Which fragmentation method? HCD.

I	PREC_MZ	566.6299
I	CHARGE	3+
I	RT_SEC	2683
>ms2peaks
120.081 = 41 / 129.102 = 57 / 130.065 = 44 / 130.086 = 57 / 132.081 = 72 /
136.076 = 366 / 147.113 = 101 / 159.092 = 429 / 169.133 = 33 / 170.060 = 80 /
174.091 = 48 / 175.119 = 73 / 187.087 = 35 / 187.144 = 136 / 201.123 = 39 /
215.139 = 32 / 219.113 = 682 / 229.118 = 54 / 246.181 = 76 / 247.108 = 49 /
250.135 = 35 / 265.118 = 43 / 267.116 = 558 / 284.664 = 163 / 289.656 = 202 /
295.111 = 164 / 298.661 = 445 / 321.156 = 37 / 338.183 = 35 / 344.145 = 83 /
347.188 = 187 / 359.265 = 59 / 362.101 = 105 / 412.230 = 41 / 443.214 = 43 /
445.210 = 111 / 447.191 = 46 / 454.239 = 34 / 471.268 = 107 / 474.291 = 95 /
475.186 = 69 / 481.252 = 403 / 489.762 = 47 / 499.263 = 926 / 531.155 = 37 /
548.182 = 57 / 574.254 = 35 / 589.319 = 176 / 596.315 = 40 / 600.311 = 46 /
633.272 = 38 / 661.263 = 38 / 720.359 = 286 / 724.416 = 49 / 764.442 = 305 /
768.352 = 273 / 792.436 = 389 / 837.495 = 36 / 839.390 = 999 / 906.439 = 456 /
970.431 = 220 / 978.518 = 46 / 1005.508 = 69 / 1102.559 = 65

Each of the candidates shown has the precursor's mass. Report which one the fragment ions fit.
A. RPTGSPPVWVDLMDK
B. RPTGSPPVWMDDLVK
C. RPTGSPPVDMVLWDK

B fits best.

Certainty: 99%
What each peak is:
y1-H2O	129.102
y1-NH3	130.086
y1	147.113
immonium W	159.092
internal-DL-CO	201.123
internal-DL	229.118
y2	246.181
b5++	250.135
b6-H2O++	289.656
b6++	298.661
b3-NH3	338.183
internal-DDL	344.145
b7++	347.188
y3	359.265
internal-MDD	362.101
b4	412.230
internal-DDLV	443.214
y7-NH3++	445.210
a5	471.268
y4	474.291
internal-MDDL	475.186
b5-H2O	481.252
b9++	489.762
b5	499.263
internal-WMDD	548.182
y5	589.319
b6	596.315
y10++	600.311
y6	720.359
a8	764.442
b8	792.436
y7	906.439
b9	978.518
y8	1005.508
y9	1102.559